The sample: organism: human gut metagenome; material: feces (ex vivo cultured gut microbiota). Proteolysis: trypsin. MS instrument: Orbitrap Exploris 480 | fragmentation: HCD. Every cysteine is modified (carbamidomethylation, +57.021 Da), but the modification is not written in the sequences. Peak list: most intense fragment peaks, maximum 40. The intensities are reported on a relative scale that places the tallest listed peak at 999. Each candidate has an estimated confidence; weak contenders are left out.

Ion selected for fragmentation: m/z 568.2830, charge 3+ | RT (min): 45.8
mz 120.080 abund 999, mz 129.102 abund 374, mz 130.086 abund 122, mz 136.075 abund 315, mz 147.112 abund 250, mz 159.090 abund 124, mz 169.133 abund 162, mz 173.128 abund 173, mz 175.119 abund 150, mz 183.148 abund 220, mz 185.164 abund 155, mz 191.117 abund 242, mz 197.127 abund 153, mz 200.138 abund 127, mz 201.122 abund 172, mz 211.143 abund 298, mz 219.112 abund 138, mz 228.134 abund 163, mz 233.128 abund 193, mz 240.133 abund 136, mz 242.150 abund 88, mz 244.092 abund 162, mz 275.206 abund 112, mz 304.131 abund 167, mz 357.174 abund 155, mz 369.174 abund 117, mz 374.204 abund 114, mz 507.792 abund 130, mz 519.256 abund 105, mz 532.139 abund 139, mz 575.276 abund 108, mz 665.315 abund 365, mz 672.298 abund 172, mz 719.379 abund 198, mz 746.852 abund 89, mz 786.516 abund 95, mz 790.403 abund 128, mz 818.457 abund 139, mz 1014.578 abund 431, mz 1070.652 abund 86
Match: M(+15.99)GVPAAELQASIDAWK (prob. 90%)
Modified residues: oxidation on M1 | Backbone bonds with an ion: 6 of 15 | Precursor neutral mass: 1701.827 Da | Residues the ladder does not order: M1-V3, P4-E7, L8-Q9, S11-I12, D13-W15
Peak assignments:
mz 120.080 abund 999 <none>, mz 129.102 abund 374 <y1-H2O>, mz 130.086 abund 122 <y1-NH3>, mz 136.075 abund 315 <none>, mz 147.112 abund 250 <y1>, mz 159.090 abund 124 <imm W>, mz 169.133 abund 162 <none>, mz 173.128 abund 173 <none>, mz 175.119 abund 150 <none>, mz 183.148 abund 220 <none>, mz 185.164 abund 155 <none>, mz 191.117 abund 242 <none>, mz 197.127 abund 153 <none>, mz 200.138 abund 127 <none>, mz 201.122 abund 172 <none>, mz 211.143 abund 298 <none>, mz 219.112 abund 138 <none>, mz 228.134 abund 163 <none>, mz 233.128 abund 193 <none>, mz 240.133 abund 136 <b3-CH4SO>, mz 242.150 abund 88 <none>, mz 244.092 abund 162 <none>, mz 275.206 abund 112 <none>, mz 304.131 abund 167 <b3>, mz 357.174 abund 155 <none>, mz 369.174 abund 117 <none>, mz 374.204 abund 114 <none>, mz 507.792 abund 130 <none>, mz 519.256 abund 105 <y4>, mz 532.139 abund 139 <none>, mz 575.276 abund 108 <none>, mz 665.315 abund 365 <none>, mz 672.298 abund 172 <b7>, mz 719.379 abund 198 <y6>, mz 746.852 abund 89 <none>, mz 786.516 abund 95 <none>, mz 790.403 abund 128 <y7>, mz 818.457 abund 139 <none>, mz 1014.578 abund 431 <none>, mz 1070.652 abund 86 <none>